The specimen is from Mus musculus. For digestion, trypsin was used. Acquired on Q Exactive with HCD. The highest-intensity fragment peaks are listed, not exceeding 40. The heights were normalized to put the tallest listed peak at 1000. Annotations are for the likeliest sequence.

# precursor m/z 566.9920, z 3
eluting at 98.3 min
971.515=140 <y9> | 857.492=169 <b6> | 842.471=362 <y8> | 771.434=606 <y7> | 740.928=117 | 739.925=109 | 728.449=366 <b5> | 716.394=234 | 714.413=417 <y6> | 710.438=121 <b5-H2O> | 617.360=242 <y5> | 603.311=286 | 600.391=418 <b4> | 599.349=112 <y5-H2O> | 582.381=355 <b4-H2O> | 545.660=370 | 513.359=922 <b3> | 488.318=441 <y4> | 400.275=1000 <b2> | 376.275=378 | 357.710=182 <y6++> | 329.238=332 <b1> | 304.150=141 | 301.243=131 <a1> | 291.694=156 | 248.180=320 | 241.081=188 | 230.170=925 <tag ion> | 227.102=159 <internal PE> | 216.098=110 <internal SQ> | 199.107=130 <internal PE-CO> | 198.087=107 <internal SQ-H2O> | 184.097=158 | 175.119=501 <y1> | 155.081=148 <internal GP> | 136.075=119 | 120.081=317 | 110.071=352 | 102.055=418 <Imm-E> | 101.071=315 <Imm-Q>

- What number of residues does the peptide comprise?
  Peptide length = 14 residues.

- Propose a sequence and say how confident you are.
  [TMT6plex]-VALSQEAGPETVLR (99%)

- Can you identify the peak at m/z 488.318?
  At m/z 488.318: y4, corresponding to the last 4 residues (TVLR), charge 1+.